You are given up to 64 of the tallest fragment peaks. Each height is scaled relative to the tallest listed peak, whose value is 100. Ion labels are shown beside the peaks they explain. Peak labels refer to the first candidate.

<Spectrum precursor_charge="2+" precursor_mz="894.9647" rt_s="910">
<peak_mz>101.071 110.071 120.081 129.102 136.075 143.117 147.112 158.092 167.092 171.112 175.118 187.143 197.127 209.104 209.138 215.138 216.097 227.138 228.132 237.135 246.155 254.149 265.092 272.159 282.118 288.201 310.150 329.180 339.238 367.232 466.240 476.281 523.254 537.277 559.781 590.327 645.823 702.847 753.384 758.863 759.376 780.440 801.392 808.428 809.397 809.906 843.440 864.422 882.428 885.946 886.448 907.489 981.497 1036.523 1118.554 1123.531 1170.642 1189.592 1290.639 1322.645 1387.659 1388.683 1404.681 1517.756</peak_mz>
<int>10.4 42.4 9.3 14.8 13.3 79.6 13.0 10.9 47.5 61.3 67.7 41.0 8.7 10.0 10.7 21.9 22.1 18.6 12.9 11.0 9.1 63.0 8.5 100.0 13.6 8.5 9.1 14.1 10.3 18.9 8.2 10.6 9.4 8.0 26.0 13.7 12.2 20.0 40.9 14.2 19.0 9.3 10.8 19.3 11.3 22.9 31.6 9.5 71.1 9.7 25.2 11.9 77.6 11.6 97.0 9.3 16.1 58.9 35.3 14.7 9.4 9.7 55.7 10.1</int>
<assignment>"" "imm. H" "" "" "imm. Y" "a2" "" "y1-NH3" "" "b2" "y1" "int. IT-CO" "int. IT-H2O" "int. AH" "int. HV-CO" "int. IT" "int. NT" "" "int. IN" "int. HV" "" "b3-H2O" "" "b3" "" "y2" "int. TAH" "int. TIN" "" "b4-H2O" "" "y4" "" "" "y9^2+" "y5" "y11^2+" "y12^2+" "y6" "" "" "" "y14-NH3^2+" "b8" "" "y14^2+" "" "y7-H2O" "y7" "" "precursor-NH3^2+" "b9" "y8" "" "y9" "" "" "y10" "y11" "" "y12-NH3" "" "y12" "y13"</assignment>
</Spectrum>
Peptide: GITINTAHVEYNSTIR [confident]
Bond coverage: 13 of 15 | Order not shown by the fragments: G1-I2, S13-T14

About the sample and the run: Digestion of the proteins employed trypsin. Setup: Q Exactive HF, HCD.